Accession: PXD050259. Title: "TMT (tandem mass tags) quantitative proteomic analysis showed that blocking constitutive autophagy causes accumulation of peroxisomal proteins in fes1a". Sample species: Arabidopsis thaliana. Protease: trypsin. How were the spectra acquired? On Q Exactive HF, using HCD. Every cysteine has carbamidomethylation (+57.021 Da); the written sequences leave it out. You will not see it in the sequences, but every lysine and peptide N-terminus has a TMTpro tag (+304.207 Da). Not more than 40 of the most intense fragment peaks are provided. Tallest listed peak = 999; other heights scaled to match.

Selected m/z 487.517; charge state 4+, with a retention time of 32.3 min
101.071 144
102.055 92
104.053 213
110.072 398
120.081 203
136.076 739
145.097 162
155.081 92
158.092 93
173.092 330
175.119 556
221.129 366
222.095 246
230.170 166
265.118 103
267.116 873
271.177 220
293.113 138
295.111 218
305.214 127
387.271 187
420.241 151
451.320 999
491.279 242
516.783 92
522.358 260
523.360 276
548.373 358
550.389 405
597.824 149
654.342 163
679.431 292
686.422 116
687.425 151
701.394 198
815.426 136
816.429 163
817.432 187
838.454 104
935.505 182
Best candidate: DAYVGDEAQSKR
Estimated probability: 0.90
Lower-ranked matches: nothing close
Stretches of unproven order: G5-K11
Peak labels:
* 136.076 = Imm-Y
* 175.119 = y1
* 491.279 = b2
* 654.342 = b3
* 420.241 = b1
* 597.824 = y8^2+
* 101.071 = Imm-Q
* 305.214 = tag ion
* 158.092 = y1-17
* 102.055 = Imm-E